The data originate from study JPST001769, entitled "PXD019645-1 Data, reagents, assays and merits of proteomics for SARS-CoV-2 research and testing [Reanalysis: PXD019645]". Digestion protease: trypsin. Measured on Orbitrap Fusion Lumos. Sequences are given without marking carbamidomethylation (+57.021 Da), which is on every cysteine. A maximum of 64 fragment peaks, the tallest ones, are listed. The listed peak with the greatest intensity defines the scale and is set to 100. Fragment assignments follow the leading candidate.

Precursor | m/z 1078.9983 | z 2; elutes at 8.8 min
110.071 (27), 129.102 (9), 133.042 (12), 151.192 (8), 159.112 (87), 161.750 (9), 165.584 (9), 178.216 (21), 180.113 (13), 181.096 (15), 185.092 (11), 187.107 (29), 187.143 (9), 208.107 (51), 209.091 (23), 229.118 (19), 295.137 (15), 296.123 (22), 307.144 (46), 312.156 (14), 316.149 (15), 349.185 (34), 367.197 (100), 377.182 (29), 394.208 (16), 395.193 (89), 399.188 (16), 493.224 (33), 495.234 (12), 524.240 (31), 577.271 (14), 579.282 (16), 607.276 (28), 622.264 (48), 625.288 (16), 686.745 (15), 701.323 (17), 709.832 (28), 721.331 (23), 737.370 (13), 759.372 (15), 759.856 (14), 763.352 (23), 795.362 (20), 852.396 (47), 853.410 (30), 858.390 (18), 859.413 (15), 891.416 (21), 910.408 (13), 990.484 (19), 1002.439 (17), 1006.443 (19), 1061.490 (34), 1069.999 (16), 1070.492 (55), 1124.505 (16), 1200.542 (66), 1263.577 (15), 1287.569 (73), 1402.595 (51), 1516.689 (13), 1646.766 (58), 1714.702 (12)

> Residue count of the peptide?
Length: 19 residues.

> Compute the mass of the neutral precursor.
It is 2155.982 Da, since (m/z − 1.00728) × 2 gives that value.

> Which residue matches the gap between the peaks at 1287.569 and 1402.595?
The residue matching the gap of 115.026 is aspartate (D), residue mass 115.027.

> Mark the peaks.
110.071 Imm-H, 129.102 y1-H2O+, 133.042 Imm-C(cam), 159.112 int. SV-CO, 185.092 int. PS, 187.107 int. SV, 208.107 b2-H2O+, 209.091 b2-NH3+, 229.118 int. VE, 295.137 b3-H2O+, 296.123 b3-NH3+, 307.144 y2+, 316.149 int. SVE, 394.208 b4-H2O+, 395.193 b4-NH3+, 493.224 y3+, 524.240 b5-NH3+, 579.282 int. PTGSHV, 622.264 y4+, 625.288 b6-NH3+, 709.832 b14-H2O++, 721.331 y5+, 737.370 b7-H2O+, 759.372 b15-H2O++, 759.856 b15-NH3++, 852.396 b8-H2O+, 853.410 b8-NH3+, 858.390 y6+, 1002.439 y8+, 1006.443 y18-NH3++, 1069.999 p-H2O++, 1070.492 p-NH3++, 1200.542 y10+, 1287.569 y11+, 1402.595 y12+, 1646.766 b16-H2O+

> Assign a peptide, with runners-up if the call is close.
QPSVETLDSPTGSHVEWCK
How sure: secure, 99%